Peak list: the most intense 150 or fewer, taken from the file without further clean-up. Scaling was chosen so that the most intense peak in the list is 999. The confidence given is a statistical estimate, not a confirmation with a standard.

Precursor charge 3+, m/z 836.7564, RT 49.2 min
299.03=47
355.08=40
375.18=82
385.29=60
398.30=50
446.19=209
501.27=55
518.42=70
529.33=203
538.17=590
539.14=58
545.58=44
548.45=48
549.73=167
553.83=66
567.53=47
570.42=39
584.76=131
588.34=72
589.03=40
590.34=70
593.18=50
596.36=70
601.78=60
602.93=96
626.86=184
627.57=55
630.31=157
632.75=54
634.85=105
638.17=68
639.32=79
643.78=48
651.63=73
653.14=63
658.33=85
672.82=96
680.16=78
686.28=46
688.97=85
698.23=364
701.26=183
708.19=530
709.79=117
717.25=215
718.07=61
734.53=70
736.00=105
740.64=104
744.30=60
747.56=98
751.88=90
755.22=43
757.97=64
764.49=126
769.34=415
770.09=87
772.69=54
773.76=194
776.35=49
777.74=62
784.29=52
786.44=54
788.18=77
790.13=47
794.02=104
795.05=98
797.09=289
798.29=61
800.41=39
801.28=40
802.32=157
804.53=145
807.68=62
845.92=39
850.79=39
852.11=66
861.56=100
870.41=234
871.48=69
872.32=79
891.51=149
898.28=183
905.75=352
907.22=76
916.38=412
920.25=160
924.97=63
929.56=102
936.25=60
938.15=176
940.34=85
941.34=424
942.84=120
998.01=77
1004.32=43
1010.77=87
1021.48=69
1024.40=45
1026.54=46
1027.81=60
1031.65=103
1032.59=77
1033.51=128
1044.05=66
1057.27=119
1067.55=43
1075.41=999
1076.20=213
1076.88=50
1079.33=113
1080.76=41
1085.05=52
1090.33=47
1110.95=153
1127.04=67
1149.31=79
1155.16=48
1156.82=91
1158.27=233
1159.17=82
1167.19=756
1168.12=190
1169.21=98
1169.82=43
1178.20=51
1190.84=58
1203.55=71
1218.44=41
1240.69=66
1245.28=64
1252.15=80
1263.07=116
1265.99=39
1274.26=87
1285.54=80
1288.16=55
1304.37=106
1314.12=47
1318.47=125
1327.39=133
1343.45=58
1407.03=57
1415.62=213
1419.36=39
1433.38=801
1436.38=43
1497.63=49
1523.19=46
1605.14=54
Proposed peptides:
  VASGQALAAFC[Propionamide]LTEPSSGSDVASIR (probable, 90%)
Mods: propionamide on C11; Calculated monoisotopic mass: 2507.2326 Da; Error: +5.9 ppm; Bonds covered: 14 of 24; Order taken from the database: V1-Q5, P15-V21
Peak labels: y3 = 375.18, y4 = 446.19, y11²⁺ = 538.17, y12²⁺ = 602.93, b8 = 698.23, b14-H2O²⁺ = 708.19, y14²⁺ = 709.79, b14²⁺ = 717.25, b9 = 769.34, y15²⁺ = 797.09, y16²⁺ = 870.41, b10-H2O = 898.28, y17²⁺ = 905.75, b10 = 916.38, y18²⁺ = 941.34, y19²⁺ = 998.01, y20²⁺ = 1033.51, y11 = 1075.41, b11 = 1090.33, b23²⁺ = 1110.95, b24²⁺ = 1167.19, b12 = 1203.55, b14-H2O = 1415.62

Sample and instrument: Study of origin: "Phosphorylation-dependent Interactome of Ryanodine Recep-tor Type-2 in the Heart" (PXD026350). The sample under study is from Mus musculus. Sample conditions: material: heart ventricle lysate. Peptides were produced with trypsin as the protease. Instrument = LTQ Orbitrap Discovery; fragmentation = CID. The fragment scans are low resolution (about ±0.5 m/z).